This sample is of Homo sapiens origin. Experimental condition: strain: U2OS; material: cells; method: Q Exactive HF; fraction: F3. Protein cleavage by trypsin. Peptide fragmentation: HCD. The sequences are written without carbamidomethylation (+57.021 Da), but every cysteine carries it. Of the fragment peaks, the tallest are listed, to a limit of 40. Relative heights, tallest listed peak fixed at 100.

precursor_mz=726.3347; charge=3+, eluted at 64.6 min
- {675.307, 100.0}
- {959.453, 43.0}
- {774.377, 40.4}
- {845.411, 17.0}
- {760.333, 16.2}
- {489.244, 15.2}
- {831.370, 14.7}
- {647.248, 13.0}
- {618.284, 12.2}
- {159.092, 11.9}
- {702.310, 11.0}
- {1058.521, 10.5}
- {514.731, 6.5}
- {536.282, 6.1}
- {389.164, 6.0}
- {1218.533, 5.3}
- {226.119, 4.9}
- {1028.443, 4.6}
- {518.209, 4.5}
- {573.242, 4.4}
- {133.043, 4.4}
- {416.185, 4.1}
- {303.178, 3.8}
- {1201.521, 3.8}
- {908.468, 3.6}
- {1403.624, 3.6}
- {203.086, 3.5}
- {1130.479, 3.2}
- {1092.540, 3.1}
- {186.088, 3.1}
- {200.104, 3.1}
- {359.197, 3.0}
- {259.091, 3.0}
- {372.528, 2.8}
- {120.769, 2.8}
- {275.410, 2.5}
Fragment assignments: [(133.04, "imm. C(cam)"), (159.09, "imm. W"), (186.09, "internal-NA"), (200.10, "internal-AQ"), (203.09, "b2"), (259.09, "internal-EE"), (303.18, "y2"), (389.16, "b3"), (489.24, "y4"), (518.21, "b4"), (618.28, "y5"), (647.25, "b5"), (675.31, "y6"), (760.33, "b6"), (774.38, "y7"), (831.37, "b7"), (845.41, "y8"), (959.45, "y9"), (1058.52, "y10"), (1201.52, "b10-NH3"), (1218.53, "b10"), (1403.62, "b12")]
Likeliest peptide: MAWEEIAQCVNAVGEGEQR (99%)
Modified residues: only the fixed ones
Formula: C90H141N27O32S2
Share of listed intensity explained: 84%
Species: Homo sapiens
Observed mass: 2175.982 Da
Stretches of unproven order: M1-A2, Q8-C9, G16-E17, Q18-R19